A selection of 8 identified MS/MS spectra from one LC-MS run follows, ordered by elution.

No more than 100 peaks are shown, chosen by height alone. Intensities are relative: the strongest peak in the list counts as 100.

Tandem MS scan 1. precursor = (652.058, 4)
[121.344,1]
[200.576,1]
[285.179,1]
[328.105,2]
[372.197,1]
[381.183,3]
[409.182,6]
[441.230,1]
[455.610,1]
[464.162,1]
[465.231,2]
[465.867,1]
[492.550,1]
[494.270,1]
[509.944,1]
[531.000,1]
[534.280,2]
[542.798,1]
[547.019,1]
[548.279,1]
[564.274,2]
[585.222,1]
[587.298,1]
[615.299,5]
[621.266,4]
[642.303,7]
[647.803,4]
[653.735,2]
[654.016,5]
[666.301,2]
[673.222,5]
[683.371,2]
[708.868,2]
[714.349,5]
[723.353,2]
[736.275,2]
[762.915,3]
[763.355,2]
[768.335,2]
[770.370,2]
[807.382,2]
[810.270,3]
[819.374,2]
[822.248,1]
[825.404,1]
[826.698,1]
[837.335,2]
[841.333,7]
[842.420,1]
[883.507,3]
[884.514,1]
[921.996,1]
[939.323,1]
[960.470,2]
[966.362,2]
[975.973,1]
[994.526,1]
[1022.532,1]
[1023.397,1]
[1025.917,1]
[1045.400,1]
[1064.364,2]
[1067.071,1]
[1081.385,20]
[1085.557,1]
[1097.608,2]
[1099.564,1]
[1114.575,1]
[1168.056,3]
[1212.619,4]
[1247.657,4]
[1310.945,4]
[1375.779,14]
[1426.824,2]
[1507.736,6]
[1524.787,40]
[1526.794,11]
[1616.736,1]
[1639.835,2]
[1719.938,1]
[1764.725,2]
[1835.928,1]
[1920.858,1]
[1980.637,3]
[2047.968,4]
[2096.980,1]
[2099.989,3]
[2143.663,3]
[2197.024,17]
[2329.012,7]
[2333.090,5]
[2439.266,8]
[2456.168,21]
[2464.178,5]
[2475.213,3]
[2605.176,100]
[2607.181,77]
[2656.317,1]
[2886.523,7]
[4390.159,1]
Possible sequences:
* AAEHPDDTEDPKSKKDAKSNYKM	confident
Labelled peaks: 1524.787 is y_13, 2456.168 is b_22, 1081.385 is b_10, 2197.024 is y_19, 642.303 is y_5, 409.182 is b_4, 647.803 is prec-NH3++++, 621.266 is b_6, 1212.619 is y_10, 2099.989 is y_18, 762.915 is y_13++, 966.362 is b_9, 736.275 is b_7, 770.370 is y_6, 837.335 is b_8, 1639.835 is y_14, 825.404 is b_15++

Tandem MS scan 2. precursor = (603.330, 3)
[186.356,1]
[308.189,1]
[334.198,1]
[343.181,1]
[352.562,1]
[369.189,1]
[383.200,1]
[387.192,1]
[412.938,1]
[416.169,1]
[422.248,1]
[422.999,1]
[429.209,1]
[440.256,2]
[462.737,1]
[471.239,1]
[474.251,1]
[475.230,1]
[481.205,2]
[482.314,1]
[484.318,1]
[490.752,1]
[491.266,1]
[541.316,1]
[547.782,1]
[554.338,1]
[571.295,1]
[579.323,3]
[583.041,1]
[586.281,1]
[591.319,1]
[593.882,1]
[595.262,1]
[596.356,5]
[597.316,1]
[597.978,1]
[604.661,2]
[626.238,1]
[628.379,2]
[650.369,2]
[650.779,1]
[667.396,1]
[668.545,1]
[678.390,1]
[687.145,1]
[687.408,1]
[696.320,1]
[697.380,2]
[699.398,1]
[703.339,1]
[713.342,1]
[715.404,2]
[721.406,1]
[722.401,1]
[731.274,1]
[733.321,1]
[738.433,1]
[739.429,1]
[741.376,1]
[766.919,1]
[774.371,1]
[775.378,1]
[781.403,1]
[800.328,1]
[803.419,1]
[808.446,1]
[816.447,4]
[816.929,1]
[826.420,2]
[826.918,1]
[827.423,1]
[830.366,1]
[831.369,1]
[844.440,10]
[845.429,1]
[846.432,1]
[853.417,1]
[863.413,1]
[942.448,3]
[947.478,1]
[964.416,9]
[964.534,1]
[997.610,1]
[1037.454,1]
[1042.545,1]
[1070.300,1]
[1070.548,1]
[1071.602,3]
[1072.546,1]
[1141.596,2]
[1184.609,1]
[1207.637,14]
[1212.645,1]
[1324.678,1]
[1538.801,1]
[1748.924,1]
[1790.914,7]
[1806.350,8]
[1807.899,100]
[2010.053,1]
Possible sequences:
* RILTGSSEPEAAPAPRR	probable
Labelled peaks: 844.440 is b_8, 596.356 is y_5, 715.404 is b_7, 1141.596 is b_11, 628.379 is b_6, 650.369 is y_6-NH3, 1538.801 is y_15, 721.406 is y_7-NH3, 597.316 is prec-H2O+++, 1070.548 is b_10, 1324.678 is y_13, 484.318 is b_4, 571.295 is b_11++, 738.433 is y_7, 808.446 is b_16-H2O++, 964.534 is y_9, 667.396 is y_6, 462.737 is b_9-NH3++, 334.198 is y_6++, 1212.645 is b_12, 474.251 is y_9-NH3++

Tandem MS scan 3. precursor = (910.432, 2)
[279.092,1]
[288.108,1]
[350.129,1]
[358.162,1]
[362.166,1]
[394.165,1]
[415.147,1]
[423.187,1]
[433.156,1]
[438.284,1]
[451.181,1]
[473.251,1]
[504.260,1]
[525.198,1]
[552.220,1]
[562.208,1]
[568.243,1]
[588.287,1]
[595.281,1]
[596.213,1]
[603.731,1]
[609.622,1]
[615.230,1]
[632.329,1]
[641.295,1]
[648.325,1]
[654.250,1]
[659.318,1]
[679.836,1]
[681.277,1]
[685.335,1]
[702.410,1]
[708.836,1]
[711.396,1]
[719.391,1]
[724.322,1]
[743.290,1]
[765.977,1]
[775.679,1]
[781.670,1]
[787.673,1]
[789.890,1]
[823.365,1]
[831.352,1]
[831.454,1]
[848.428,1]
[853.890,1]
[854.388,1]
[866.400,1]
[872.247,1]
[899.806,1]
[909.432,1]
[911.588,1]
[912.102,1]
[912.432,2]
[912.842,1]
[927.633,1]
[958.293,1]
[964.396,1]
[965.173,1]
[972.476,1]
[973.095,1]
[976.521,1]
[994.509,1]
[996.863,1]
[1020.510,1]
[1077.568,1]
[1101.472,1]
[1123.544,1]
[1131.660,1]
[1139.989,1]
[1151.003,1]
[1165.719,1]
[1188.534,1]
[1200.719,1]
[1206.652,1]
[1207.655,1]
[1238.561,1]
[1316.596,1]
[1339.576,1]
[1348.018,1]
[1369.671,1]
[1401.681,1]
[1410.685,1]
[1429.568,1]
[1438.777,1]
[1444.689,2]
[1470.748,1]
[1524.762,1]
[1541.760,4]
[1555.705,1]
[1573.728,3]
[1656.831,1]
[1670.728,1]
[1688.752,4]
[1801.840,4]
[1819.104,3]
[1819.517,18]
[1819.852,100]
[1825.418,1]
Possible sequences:
* YDATYETKESKKEDL	probable
Labelled peaks: 1819.852 is prec, 1541.760 is y_13, 1688.752 is b_14, 1573.728 is b_13, 1444.689 is b_12, 504.260 is y_4, 848.428 is y_7, 1555.705 is b_13-H2O, 1077.568 is y_9, 1670.728 is b_14-H2O, 451.181 is b_4, 743.290 is b_6, 685.335 is y_11++, 1101.472 is b_9, 976.521 is y_8, 1369.671 is y_11, 719.391 is y_6, 350.129 is b_3, 279.092 is b_2, 1316.596 is b_11, 423.187 is a_4, 358.162 is y_3-H2O

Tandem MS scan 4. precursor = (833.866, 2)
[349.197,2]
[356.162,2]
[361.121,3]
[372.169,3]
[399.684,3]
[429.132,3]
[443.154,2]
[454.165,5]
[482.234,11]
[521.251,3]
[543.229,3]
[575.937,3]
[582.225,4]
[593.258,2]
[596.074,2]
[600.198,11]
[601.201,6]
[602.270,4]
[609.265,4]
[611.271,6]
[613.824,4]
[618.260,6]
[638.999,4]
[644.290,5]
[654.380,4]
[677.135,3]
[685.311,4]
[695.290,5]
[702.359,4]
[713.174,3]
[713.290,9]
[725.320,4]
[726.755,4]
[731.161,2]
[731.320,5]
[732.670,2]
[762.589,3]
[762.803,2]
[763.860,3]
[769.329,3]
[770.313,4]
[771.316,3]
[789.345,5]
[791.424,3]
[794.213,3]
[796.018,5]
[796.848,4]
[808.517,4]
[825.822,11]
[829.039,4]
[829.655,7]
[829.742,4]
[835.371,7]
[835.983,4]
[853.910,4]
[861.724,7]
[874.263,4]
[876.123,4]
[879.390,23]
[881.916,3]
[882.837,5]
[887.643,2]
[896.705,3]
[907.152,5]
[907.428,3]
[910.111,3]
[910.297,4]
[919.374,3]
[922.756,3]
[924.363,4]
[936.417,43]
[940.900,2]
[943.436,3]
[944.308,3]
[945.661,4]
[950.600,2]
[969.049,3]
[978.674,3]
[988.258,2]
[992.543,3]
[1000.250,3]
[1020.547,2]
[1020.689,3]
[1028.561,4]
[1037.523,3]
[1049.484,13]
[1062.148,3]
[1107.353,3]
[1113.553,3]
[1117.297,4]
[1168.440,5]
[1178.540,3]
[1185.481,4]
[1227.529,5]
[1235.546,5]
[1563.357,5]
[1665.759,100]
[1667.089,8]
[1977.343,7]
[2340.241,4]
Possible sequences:
* EQSSGELGPGNEPAAHS	confident
Labelled peaks: 936.417 is y_10, 879.390 is y_9, 1049.484 is y_11, 482.234 is y_5, 611.271 is y_6, 1235.546 is y_13, 731.320 is b_7, 770.313 is b_8-H2O, 725.320 is y_7, 1185.481 is b_12, 1178.540 is y_12, 769.329 is y_16++, 919.374 is y_10-NH3, 771.316 is b_8-H2O M+1, 593.258 is y_6-H2O

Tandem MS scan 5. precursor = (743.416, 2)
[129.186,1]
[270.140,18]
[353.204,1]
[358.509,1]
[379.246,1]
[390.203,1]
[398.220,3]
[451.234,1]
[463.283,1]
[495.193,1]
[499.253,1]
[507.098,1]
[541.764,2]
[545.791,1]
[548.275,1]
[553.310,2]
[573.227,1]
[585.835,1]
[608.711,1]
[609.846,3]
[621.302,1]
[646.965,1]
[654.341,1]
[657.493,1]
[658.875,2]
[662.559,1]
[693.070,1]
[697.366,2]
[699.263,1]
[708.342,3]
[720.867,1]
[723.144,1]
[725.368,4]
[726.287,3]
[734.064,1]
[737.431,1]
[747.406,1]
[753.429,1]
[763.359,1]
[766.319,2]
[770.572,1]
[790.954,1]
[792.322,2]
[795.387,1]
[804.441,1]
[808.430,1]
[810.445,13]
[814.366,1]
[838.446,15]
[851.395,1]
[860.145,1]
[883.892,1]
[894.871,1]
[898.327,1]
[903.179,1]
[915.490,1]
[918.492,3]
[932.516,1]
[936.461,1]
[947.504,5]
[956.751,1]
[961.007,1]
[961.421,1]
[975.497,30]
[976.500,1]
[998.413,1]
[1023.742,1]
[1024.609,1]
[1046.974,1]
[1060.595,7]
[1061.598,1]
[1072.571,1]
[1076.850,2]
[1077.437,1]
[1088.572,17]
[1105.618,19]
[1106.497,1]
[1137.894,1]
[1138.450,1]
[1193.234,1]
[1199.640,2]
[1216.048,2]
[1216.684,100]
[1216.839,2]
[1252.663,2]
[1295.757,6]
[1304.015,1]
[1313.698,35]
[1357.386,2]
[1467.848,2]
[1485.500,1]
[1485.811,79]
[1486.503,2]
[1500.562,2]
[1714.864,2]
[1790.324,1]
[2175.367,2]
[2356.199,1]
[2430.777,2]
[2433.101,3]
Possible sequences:
* AARPNSGAIHLKPPG	probable
Labelled peaks: 1216.684 is b_12, 1485.811 is prec, 975.497 is b_10, 270.140 is y_3, 1088.572 is b_11, 838.446 is b_9, 1060.595 is a_11, 1295.757 is b_13-H2O, 947.504 is a_10, 725.368 is b_8, 708.342 is b_8-NH3, 697.366 is a_8, 1199.640 is b_12-NH3, 976.500 is b_10 M+1, 545.791 is y_11++, 1061.598 is a_11 M+1, 1072.571 is y_11-H2O

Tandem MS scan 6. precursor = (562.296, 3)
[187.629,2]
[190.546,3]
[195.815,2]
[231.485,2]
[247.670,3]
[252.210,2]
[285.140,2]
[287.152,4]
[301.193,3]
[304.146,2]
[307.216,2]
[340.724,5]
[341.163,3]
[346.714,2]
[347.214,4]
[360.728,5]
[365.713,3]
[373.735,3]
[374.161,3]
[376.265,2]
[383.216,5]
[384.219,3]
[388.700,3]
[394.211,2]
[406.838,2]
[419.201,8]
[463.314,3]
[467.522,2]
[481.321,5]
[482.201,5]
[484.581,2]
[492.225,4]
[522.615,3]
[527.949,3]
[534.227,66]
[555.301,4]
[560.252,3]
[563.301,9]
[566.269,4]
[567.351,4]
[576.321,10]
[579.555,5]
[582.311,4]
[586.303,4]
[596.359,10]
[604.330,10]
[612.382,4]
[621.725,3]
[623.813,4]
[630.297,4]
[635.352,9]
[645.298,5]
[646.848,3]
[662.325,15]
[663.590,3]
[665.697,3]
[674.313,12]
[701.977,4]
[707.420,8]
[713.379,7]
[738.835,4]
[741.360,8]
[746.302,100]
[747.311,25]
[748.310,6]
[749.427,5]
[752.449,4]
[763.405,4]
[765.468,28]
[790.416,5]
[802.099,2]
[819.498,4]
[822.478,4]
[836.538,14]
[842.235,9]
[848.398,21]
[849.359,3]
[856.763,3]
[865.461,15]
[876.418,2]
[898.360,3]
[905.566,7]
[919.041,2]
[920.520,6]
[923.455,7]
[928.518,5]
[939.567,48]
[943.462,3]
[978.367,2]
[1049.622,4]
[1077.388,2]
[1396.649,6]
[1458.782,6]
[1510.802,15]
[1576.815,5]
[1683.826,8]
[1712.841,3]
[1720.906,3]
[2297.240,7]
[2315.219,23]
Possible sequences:
* FRDDPDPRKVNLGVG	probable
Labelled peaks: 746.302 is b_6, 534.227 is b_4, 939.567 is y_9, 747.311 is b_6 M+1, 662.325 is b_11-NH3++, 576.321 is y_11++, 419.201 is b_3, 748.310 is b_6 M+2, 481.321 is int(PRKV), 287.152 is b_2-NH3, 384.219 is int(VNLG)

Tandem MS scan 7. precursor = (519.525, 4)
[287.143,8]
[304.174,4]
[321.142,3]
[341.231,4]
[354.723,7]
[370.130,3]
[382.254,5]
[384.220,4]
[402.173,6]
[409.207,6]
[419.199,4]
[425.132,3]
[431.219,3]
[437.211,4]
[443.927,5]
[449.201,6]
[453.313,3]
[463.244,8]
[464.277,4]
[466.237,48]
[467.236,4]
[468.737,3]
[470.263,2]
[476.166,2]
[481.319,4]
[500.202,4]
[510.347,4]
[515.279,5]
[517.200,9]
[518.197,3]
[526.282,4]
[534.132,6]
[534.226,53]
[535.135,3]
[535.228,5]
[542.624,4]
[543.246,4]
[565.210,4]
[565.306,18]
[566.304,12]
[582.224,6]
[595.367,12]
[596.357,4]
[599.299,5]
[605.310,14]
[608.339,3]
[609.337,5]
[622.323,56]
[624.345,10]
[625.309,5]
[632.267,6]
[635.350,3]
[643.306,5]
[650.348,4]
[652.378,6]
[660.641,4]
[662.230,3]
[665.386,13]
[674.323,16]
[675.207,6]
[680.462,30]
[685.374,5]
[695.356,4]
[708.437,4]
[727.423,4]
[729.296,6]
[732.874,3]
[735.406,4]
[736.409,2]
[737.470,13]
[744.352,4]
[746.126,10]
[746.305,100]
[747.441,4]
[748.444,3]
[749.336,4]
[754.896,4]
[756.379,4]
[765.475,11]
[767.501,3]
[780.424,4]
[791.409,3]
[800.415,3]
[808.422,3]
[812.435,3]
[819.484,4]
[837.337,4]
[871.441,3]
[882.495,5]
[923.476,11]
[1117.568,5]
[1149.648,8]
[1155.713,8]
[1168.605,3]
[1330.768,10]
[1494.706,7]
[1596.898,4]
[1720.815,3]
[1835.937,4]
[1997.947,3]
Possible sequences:
* FRDDPDPRKVNLGVGAYR	probable
Labelled peaks: 746.305 is b_6, 622.323 is y_6, 534.226 is b_4, 466.237 is y_4, 565.306 is y_5, 665.386 is y_12++, 566.304 is y_5 M+1, 517.200 is b_4-NH3, 402.173 is b_3-NH3, 443.927 is y_12+++, 535.228 is b_4 M+1, 382.254 is int(PRK), 481.319 is int(PRKV), 384.220 is int(VNLG), 304.174 is b_2, 467.236 is y_4 M+1, 419.199 is b_3, 735.406 is y_7, 608.339 is y_11-NH3++, 736.409 is y_7 M+1

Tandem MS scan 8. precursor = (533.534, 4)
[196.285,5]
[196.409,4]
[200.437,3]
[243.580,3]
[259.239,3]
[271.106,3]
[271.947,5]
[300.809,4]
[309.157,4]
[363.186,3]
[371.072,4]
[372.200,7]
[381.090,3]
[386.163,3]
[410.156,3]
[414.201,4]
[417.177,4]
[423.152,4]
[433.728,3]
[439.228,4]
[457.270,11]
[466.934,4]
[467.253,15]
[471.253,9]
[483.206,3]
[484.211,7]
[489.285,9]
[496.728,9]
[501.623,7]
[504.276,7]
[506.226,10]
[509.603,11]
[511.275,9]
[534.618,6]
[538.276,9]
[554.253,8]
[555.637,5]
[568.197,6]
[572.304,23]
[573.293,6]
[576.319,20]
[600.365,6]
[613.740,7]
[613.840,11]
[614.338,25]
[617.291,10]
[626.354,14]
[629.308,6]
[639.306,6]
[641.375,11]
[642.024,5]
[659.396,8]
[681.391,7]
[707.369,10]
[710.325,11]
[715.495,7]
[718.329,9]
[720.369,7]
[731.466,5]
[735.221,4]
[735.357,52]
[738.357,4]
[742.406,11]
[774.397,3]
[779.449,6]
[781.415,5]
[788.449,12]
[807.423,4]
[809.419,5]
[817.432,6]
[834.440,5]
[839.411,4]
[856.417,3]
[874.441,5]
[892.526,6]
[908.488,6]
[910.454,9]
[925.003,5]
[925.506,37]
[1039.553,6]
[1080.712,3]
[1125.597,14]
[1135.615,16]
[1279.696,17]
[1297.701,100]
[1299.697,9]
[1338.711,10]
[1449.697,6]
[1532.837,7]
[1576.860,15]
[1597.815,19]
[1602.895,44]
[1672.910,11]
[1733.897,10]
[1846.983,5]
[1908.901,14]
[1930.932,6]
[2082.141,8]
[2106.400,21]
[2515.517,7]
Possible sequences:
* TKNLDYVATSIHEAVTKIQ	probable
Labelled peaks: 1297.701 is y_12, 735.357 is b_6, 925.506 is y_8, 572.304 is b_5, 1279.696 is y_12-H2O, 788.449 is y_7, 613.840 is y_11++, 457.270 is b_4, 506.226 is int(NLDY), 707.369 is a_6, 718.329 is b_6-NH3, 471.253 is int(KNLD), 511.275 is y_9-NH3++, 538.276 is b_10-H2O++, 659.396 is y_6, 908.488 is y_8-NH3, 834.440 is b_7, 439.228 is int(TSIH)

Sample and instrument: The sample originates from Mus musculus. Take into account that no protease digestion was applied to these peptides. Mass spectrometer: timsTOF Pro.